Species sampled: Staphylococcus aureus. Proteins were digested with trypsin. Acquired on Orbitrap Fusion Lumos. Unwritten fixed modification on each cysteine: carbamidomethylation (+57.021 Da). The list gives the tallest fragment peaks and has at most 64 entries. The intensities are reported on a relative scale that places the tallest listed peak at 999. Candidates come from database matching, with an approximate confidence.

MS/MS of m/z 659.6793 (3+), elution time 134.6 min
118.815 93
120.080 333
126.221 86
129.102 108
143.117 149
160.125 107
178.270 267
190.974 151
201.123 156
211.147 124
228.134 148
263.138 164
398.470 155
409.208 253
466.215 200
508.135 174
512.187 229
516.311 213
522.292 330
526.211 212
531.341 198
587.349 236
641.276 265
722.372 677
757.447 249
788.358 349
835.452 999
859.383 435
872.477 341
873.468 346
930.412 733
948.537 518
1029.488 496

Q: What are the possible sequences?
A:
#1 PSEETPFAAVILAEIFDK	almost certain

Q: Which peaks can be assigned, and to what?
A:
ion	m/z
y7	835.45
b9	930.41
y6	722.37
y8	948.54
b10	1029.49
b8	859.38
F immonium	120.08
y4	522.29
b6	641.28
y3	409.21
b5-H2O	526.21
y1-H2O	129.10

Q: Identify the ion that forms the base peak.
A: m/z 835.452 is labelled y7, which refers to the last 7 residues (LAEIFDK), charge 1+.